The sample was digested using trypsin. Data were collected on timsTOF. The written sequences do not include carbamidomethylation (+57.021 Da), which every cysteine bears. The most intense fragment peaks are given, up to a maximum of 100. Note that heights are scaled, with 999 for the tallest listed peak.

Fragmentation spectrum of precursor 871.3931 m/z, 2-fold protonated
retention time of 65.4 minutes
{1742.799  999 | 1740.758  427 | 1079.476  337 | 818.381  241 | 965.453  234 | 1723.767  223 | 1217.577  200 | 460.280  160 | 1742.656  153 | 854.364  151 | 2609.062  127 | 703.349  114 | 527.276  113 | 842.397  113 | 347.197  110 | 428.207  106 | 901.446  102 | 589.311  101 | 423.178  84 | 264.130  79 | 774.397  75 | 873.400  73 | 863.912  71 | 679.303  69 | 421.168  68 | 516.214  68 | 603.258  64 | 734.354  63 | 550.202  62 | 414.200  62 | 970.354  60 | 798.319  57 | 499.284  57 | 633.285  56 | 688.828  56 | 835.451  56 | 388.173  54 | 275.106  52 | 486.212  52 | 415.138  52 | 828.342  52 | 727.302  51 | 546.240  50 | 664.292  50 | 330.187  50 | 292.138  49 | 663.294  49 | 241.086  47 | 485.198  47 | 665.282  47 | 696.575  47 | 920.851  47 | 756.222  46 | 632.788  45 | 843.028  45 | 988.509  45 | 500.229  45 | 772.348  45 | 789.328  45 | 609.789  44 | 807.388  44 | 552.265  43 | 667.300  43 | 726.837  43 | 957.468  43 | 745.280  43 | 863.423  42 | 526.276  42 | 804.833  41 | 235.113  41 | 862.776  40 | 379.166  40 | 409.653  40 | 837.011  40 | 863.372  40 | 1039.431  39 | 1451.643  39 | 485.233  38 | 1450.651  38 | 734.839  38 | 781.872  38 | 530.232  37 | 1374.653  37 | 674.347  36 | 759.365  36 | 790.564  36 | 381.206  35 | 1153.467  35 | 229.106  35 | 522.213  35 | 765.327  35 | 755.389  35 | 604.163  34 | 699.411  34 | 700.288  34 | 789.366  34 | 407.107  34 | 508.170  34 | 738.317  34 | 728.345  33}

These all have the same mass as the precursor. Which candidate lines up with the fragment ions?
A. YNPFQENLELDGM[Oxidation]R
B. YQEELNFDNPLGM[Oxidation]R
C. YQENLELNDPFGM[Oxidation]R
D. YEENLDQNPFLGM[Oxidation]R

YQEELNFDNPLGM[Oxidation]R, choice B. Compare the matched b and y ions: 0 for A, 10 for B, 4 for C and 0 for D.

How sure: 0.99
Assignments: 1079.476: y9+; 818.381: y7+; 965.453: y8+; 703.349: y6+; 901.446: y8-CH4SO+; 589.311: y5+; 264.130: a2+; 421.168: b3+; 550.202: b4+; 275.106: b2-NH3+; 663.294: b5+; 379.166: y3+; 1039.431: b8+; 1451.643: y12+ 13C; 1450.651: y12+; 1153.467: b9+; 522.213: a4+